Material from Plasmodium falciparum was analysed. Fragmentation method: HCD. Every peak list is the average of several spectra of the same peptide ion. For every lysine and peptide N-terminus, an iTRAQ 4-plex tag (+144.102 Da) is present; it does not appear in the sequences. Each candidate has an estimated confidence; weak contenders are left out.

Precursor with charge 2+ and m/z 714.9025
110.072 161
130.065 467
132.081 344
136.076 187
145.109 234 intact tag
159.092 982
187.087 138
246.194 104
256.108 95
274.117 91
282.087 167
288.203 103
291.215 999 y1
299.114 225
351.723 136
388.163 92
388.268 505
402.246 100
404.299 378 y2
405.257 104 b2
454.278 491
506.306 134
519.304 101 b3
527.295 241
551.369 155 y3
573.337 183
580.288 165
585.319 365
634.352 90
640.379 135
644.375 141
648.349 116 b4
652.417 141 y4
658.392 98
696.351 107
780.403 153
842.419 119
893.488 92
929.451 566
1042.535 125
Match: FLNEETFLK 0.99
PTMs: only the fixed ones | Explained intensity: 24% | Bond coverage: 7 of 8